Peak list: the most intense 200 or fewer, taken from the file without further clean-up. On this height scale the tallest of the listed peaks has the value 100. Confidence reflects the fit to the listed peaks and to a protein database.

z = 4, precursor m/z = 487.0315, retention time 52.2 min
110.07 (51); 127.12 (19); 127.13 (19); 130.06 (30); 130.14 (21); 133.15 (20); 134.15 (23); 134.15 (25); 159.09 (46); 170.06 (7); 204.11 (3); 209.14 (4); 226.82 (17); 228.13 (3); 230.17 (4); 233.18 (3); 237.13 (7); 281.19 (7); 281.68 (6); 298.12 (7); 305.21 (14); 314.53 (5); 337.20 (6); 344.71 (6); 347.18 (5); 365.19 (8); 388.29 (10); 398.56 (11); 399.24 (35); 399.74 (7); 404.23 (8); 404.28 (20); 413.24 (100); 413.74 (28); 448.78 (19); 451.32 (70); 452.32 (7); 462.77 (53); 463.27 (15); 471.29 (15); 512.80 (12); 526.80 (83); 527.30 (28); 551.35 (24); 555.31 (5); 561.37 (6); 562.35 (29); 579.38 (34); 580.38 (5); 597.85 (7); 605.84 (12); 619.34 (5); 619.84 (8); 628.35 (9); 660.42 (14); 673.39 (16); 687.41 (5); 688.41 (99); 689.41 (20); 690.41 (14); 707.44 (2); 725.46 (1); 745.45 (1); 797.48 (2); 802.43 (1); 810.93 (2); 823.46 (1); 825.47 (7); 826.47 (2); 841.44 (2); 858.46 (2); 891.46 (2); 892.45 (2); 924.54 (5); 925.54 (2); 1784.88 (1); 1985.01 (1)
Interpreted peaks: y1 451.32, y2 579.38, y3 707.44, b1 404.28, b2 551.35, b3 688.41, b3 2+ 344.71, b4 825.47, b4 2+ 413.24, b5 924.54, b5 2+ 462.77, b6 2+ 526.80, b7 2+ 619.84, y2-H2O 561.37, y2-NH3 562.35, y2-NH3 2+ 281.68, b4-H2O 2+ 404.23, a3 660.42, a4 797.48, internal HV-CO 209.14, internal VQ 228.13, internal HV 237.13, internal HVQ 365.19, imm(H) 110.07, imm(W) 159.09, whole tag 305.21, reporter ion 127.12, reporter ion 127.13, reporter ion 130.14, reporter ion 133.15, reporter ion 134.15, reporter ion 134.15, b4 2+ 13C 413.74, y1 13C 452.32, b5 2+ 13C 463.27, b6 2+ 13C 527.30, y2 13C 580.38, b3 13C 689.41, b3 13C2 690.41, b4 13C 826.47, b5 13C 925.54
Interpretation: [+304.2071]-VFHHVQWQQK[+304.2071] (prob. 0.99)
PTMs: a TMTpro tag on the N-terminus and a TMTpro tag on K10
Intensity explained: 77%
Bond coverage: 9 of 9
Measured neutral mass: 1944.097 Da

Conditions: The digesting enzyme was trypsin. The experiment used Orbitrap Fusion Lumos as its mass spectrometer.